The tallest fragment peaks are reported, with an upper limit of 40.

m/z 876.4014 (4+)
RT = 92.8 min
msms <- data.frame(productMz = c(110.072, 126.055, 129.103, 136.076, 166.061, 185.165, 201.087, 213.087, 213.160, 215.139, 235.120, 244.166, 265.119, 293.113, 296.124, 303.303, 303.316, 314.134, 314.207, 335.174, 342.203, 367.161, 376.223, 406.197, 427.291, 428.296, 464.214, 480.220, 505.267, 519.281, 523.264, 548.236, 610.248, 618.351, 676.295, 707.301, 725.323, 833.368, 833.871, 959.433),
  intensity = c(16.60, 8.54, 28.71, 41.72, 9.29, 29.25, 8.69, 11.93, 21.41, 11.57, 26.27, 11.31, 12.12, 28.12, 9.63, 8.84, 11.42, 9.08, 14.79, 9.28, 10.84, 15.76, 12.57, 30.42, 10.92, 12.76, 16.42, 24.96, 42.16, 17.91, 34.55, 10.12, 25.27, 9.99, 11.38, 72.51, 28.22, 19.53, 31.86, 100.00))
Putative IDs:
1. VLYEIPDTYAQTEGGAEPPGPDAGDPHSDFNSR [90%]
Modifications: none; Cleavages seen: 8 of 32; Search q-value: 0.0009; Organism: Mus musculus
Matched peaks:
  110.072 imm(H)
  136.076 imm(Y)
  185.165 a2
  201.087 int(AE)
  213.087 int(PD)
  213.160 b2
  235.120 int(PH)
  265.119 int(TY)
  293.113 int(YE)
  296.124 int(PDT-H2O)
  314.134 int(PDT)
  367.161 int(PGPD)
  376.223 b3
  406.197 int(LYE)
  464.214 int(TYAQ)
  480.220 y8(2+)
  505.267 b4
  519.281 int(LYEI)
  523.264 y4
  548.236 int(PDTYA)
  618.351 b5
  676.295 int(PDTYAQ)
  725.323 y6
  833.368 y16(2+)
  833.871 y16(2+) M+1
  959.433 y8

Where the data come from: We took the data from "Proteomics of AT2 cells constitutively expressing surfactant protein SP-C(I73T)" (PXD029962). Material from Mus musculus was analysed. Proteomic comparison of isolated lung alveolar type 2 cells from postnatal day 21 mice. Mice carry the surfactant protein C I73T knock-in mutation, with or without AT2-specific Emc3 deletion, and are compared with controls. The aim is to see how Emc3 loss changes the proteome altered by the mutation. Sample conditions: strain: C57BL/6J; material: isolated lung alveolar type 2 cells; genotype: Sftpc I73T knock-in with Emc3 deletion in AT2 cells (I73T/CreERT;Emc3 flox/flox). Digested with trypsin. MS instrument: Q Exactive HF | fragmentation: HCD.